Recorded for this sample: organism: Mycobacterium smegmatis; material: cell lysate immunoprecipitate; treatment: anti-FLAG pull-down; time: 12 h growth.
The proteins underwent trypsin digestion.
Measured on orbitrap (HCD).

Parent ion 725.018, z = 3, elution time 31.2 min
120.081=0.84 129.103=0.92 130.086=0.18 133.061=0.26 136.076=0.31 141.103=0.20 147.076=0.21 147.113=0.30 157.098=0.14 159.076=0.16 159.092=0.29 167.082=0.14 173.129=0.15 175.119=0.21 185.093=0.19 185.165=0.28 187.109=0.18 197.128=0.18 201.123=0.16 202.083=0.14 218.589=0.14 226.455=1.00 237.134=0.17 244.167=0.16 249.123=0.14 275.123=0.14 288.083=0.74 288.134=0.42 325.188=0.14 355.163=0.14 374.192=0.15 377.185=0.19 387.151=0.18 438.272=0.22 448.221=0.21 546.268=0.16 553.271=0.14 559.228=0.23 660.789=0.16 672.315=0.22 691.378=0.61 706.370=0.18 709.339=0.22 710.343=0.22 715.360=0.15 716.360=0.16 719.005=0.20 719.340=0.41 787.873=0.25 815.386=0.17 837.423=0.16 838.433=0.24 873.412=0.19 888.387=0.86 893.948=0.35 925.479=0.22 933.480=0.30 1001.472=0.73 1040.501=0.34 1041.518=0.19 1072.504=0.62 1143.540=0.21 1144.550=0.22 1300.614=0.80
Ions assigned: 175.119 [y1 +R] | 691.378 [y6] | 838.433 [y7 +F] | 925.479 [y8 +S] | 1040.501 [y9 +D] | 1300.614 [y11 +PY] | 719.340 [y12++ +H] | 787.873 [y13++ +H] | 893.948 [y15++ +LV] | 288.083 [b3 +DGD] | 387.151 [b4 +V] | 873.412 [b8] | 710.343 [y12-H2O++] | 719.005 [precursor-H2O+++] | 374.192 [int VHH] | 120.081 [imm F] | 136.076 [imm Y]
Likeliest peptide: DGDVLVHHPYDSFSTTVQR
Match confidence: secure, 99%
Not ruled out: none
PTMs: none
Theoretical neutral mass: 2172.0236 Da
Matched intensity: 34%
Bond coverage: 10 of 18
Observed mass: 2172.032 Da
Residues the ladder does not order: D1-D3, L5-V6, P9-Y10, S14-Q18
Likely co-fragmented peptide: GTFAALSELHC[+57.0215]DK, charge 2, m/z 724.84; its peaks: 147.113 [y1] | 159.076 [b2] | 377.185 [b4] | 448.221 [b5] | 559.228 [y4] | 672.315 [y5] | 888.387 [y7] | 1001.472 [y8] | 1072.504 [y9] | 1143.540 [y10]